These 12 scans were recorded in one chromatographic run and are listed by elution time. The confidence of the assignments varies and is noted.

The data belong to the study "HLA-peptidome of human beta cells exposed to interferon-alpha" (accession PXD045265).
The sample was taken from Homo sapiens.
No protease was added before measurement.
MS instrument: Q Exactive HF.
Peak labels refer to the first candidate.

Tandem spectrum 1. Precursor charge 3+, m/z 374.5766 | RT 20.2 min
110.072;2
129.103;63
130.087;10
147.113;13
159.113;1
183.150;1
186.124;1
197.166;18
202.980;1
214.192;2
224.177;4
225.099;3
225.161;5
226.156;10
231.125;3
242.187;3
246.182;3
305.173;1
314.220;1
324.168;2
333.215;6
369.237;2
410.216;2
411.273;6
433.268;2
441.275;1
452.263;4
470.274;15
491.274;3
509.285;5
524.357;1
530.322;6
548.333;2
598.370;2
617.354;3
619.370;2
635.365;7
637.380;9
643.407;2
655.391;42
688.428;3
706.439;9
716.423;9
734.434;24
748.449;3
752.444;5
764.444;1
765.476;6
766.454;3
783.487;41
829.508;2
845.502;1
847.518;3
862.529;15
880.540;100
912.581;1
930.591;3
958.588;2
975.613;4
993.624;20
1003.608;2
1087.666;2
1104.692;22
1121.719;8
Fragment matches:
y1: 147.113
y2: 246.182
y3: 333.215
y4: 470.274
y5: 598.370
y6: 655.391
y7: 783.487
y8: 880.540
y9: 993.624
b2: 242.187
b5: 524.357
b9: 975.613
y1-H2O: 129.103
y1-NH3: 130.087
y4-H2O: 452.263
y6-H2O: 637.380
y7-H2O: 765.476
y7-NH3: 766.454
y8-H2O: 862.529
b2-H2O: 224.177
b2-NH3: 225.161
b9-NH3: 958.588
a2: 214.192
parent: 1121.719
KG internal: 186.124
HS internal: 225.099
PK internal: 226.156
KGK internal: 314.220
HSV internal: 324.168
GKHS internal: 410.216
PKGK internal: 411.273
PKGKH internal: 548.333
PKGKHS internal: 635.365
imm. H: 110.072
Peptide: KLPKGKHSVK
Probability: 0.99
Modifications: none
Elemental formula: C51H92N16O12
Mass error: -0.1 ppm
Matched intensity: 75%
Bond coverage: 9 of 9
Residues whose order the peaks leave open: none

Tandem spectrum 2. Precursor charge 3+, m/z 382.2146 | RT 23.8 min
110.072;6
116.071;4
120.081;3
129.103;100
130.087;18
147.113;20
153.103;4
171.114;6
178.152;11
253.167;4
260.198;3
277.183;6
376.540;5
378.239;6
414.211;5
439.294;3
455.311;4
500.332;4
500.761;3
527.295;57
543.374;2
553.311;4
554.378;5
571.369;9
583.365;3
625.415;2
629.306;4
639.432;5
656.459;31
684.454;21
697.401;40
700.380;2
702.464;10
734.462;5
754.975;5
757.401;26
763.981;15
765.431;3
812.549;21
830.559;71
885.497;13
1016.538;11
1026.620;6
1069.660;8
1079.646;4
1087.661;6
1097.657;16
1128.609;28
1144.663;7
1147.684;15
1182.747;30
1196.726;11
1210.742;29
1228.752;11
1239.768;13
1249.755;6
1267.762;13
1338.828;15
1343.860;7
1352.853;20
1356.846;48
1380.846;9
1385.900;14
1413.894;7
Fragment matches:
y1: 147.113
y4: 553.311
y5: 700.380
y6: 757.401
y7: 885.497
y8: 1016.538
y1-H2O: 129.103
y1-NH3: 130.087
parent-NH3+++: 376.540
imm. F: 120.081
Peptide: KMKGFYRSK
Probability: 0.90
Modifications: none
Elemental formula: C52H85N15O12S
Mass error: -0.3 ppm
Matched intensity: 23%
Bond coverage: 6 of 8
Residues whose order the peaks leave open: Y6-S8

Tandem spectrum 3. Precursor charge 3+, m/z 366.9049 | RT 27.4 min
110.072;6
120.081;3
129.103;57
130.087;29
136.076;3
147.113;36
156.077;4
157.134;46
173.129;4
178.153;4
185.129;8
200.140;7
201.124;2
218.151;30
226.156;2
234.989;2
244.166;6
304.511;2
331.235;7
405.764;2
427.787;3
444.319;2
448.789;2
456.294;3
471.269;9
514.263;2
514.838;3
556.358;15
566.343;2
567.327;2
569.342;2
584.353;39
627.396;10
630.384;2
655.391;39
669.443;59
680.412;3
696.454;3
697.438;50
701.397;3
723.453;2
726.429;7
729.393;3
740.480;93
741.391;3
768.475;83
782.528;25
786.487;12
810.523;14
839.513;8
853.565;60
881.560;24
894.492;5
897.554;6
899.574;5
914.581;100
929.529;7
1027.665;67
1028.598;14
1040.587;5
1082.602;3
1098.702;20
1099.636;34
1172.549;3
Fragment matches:
y1: 147.113
y2: 218.151
y3: 331.235
y4: 444.319
y6: 630.384
y7: 786.487
y8: 914.581
y9: 1027.665
b2: 185.129
b6: 655.391
b7: 768.475
b8: 881.560
y1-H2O: 129.103
y1-NH3: 130.087
y2-H2O: 200.140
y2-NH3: 201.124
y8-NH3: 897.554
y8-H2O++: 448.789
a2: 157.134
a6: 627.396
a7: 740.480
a8: 853.565
parent: 1098.702
KRGE internal: 471.269
Peptide: ALKRGEIIAK
Probability: 0.99
Modifications: none
Elemental formula: C49H91N15O13
Mass error: +0.7 ppm
Matched intensity: 67%
Bond coverage: 8 of 9
Residues whose order the peaks leave open: G5-E6

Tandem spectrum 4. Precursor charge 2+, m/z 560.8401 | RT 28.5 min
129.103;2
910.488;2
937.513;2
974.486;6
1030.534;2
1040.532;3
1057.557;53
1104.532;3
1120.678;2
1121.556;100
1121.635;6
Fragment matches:
y1-H2O: 129.103
parent: 1120.678
Peptide: GTYSLVPKKK
Probability: 0.60
Next best: something unlisted - 0.40

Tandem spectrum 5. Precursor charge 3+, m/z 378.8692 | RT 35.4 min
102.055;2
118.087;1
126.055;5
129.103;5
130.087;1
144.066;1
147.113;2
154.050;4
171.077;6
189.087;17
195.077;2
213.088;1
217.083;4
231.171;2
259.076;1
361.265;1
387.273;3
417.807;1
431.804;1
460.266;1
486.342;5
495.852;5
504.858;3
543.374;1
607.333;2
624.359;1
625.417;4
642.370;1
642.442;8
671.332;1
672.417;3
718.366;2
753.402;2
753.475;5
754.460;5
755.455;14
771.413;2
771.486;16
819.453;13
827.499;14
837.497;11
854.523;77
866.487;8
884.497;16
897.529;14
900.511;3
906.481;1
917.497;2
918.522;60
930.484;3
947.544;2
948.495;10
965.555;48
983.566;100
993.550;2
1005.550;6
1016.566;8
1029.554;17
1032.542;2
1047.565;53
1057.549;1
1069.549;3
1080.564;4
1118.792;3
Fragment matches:
y1: 118.087
y2: 231.171
y3: 387.273
y4: 486.342
y5: 642.442
y6: 771.486
y7: 918.522
y8: 1047.565
b2: 217.083
y5-NH3: 625.417
y6-H2O: 753.475
y6-NH3: 754.460
y7-CH4SO: 854.523
y7-H2O: 900.511
y8-CH4SO: 983.566
y8-H2O: 1029.554
a2: 189.087
imm. E: 102.055
Peptide: SEM[+15.9949]ERVRLV
Probability: 0.99
Modifications: oxidation on M3
Elemental formula: C46H83N15O16S
Mass error: -0.5 ppm
Matched intensity: 61%
Bond coverage: 8 of 8
Residues whose order the peaks leave open: none

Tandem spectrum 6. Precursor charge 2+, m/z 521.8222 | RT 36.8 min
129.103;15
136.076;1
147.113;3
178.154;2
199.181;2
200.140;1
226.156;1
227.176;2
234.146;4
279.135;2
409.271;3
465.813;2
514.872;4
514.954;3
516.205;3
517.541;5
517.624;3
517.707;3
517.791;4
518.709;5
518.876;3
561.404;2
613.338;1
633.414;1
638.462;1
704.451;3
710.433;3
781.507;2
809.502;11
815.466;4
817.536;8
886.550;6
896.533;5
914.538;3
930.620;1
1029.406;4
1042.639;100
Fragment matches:
y1: 147.113
y2: 234.146
y8: 886.550
b7: 710.433
b8: 809.502
b9: 896.533
a2: 129.103
a8: 781.507
parent: 1042.639
Peptide: GVNVRIAVSK
Probability: 0.90
Modifications: none
Elemental formula: C45H83N15O13
Mass error: +0.4 ppm
Matched intensity: 66%
Bond coverage: 4 of 9
Residues whose order the peaks leave open: G1-V2, N3-A7

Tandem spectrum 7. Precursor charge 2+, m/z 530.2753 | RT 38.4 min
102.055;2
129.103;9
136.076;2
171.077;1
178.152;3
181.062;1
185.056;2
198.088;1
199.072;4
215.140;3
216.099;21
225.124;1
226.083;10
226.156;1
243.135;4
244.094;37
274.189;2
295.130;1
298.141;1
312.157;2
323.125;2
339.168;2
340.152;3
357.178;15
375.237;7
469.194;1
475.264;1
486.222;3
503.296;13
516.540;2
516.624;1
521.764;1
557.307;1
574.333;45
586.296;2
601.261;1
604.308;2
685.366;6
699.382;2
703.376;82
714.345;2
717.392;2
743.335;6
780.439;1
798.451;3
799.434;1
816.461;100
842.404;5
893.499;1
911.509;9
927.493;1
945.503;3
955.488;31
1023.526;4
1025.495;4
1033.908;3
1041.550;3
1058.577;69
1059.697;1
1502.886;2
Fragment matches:
y2: 274.189
y3: 375.237
y4: 503.296
y5: 574.333
y6: 703.376
y7: 816.461
y8: 945.503
b2: 244.094
b3: 357.178
b4: 486.222
y5-NH3: 557.307
y6-H2O: 685.366
y7-H2O: 798.451
y7-NH3: 799.434
y8-H2O: 927.493
b2-H2O: 226.083
b3-H2O: 339.168
b3-NH3: 340.152
b4-NH3: 469.194
a2: 216.099
parent-NH3++: 521.764
EL-CO internal: 215.140
EL-H2O internal: 225.124
EL internal: 243.135
imm. E: 102.055
Peptide: NELEAQTRV
Probability: 0.99
Modifications: none
Elemental formula: C43H74N14O17
Mass error: +0.4 ppm
Matched intensity: 67%
Bond coverage: 7 of 8
Residues whose order the peaks leave open: R8-V9

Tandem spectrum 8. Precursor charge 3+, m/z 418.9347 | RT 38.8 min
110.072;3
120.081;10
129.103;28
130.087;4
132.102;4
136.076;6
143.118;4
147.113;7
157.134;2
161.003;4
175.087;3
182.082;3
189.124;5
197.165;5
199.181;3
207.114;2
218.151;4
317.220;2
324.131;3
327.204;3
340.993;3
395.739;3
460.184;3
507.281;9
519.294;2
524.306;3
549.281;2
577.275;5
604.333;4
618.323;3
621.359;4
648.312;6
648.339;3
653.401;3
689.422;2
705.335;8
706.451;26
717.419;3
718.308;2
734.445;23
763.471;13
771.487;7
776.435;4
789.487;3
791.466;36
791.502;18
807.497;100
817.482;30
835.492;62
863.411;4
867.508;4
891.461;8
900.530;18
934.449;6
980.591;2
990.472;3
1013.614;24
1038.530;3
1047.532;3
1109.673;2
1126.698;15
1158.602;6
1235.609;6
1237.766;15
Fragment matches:
y1: 147.113
y6: 771.487
y7: 900.530
y8: 1013.614
y9: 1126.698
y1-H2O: 129.103
y1-NH3: 130.087
y9-NH3: 1109.673
Peptide: KILENLRLQK
Probability: 0.90
Modifications: none
Elemental formula: C56H103N17O15
Mass error: +0.3 ppm
Matched intensity: 17%
Bond coverage: 5 of 9
Residues whose order the peaks leave open: N5-Q9

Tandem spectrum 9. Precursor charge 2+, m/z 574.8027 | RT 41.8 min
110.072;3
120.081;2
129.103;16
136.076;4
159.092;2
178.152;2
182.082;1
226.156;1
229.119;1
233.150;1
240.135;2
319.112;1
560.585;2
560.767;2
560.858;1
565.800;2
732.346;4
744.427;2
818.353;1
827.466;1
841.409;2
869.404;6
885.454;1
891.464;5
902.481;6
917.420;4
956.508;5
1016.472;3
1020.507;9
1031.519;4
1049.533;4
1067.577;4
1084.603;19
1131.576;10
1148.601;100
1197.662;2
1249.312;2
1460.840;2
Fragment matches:
y6: 744.427
y7: 891.464
y8: 1020.507
b7: 902.481
b8: 1031.519
y2-H2O: 229.119
y7-CH4SO: 827.466
y8-CH4SO: 956.508
b2-H2O: 240.135
b7-NH3: 885.454
parent-H2O++: 565.800
parent: 1148.601
Peptide: KEM[+15.9949]IRLDEV
Probability: 0.90
Modifications: oxidation on M3
Elemental formula: C48H85N13O17S
Mass error: +0.1 ppm
Matched intensity: 57%
Bond coverage: 5 of 8
Residues whose order the peaks leave open: I4-D7

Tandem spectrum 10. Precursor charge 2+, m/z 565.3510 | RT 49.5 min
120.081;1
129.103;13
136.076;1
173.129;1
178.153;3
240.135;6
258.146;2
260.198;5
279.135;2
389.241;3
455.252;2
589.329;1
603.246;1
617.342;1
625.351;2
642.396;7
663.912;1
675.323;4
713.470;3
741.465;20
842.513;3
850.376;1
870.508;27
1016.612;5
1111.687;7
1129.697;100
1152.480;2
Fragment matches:
y2: 260.198
y3: 389.241
b6: 642.396
b7: 741.465
b8: 870.508
a7: 713.470
a8: 842.513
parent: 1129.697
Peptide: RLATSLVEKL
Probability: 0.90
Modifications: none
Elemental formula: C50H92N14O15
Mass error: +0.7 ppm
Matched intensity: 74%
Bond coverage: 3 of 9
Residues whose order the peaks leave open: R1-L6, K9-L10

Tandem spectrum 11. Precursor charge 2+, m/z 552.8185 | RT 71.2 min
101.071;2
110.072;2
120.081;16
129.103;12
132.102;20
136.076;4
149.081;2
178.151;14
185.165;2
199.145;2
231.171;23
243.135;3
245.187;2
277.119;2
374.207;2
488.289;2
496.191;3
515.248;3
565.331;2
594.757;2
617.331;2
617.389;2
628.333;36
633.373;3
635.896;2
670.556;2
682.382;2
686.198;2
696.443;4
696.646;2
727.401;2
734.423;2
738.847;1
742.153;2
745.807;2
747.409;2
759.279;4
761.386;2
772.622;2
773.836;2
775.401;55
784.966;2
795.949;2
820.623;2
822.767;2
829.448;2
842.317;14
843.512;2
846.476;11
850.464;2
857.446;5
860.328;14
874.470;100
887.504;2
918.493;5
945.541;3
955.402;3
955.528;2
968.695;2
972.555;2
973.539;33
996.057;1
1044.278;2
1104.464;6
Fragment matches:
y1: 132.102
y2: 231.171
b4: 515.248
b5: 628.333
b6: 775.401
b7: 874.470
b8: 973.539
b7-NH3: 857.446
b8-H2O: 955.528
a6: 747.409
a7: 846.476
a8: 945.541
VV internal: 199.145
QIFV internal: 488.289
imm. Q: 101.071
imm. F: 120.081
Peptide: KEEQIFVVI
Probability: 0.99
Modifications: none
Elemental formula: C52H85N11O15
Mass error: -0.2 ppm
Matched intensity: 67%
Bond coverage: 5 of 8
Residues whose order the peaks leave open: K1-Q4

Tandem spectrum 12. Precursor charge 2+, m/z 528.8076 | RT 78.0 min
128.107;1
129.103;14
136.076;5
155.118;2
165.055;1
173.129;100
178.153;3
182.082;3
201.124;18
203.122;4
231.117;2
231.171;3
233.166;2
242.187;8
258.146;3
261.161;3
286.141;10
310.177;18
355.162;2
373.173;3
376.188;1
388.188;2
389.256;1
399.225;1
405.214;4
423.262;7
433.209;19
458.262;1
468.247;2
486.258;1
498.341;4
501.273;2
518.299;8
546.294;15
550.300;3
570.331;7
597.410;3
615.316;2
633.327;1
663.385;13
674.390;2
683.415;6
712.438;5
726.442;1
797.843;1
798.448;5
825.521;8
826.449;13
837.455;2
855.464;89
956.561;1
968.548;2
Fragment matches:
y2: 231.171
b5: 550.300
b6: 663.385
b7: 826.449
a7: 798.448
imm. Y: 136.076
Peptide: HLVEALYLV
Probability: 0.85
Next best: something unlisted - 0.15
Modifications: none
Elemental formula: C51H81N11O13
Mass error: -0.8 ppm
Matched intensity: 9%
Bond coverage: 3 of 8
Residues whose order the peaks leave open: H1-A5, L8-V9
Looks chimeric with: SIGDIFLKY, charge 2, m/z 528.29; its peaks: y1 182.082, b2 201.124, b3 258.146, y2 310.177, b4 373.173, y3 423.262, b5 486.258, y4 570.331, b6 633.327, y5 683.415, y7 855.464, y8 968.548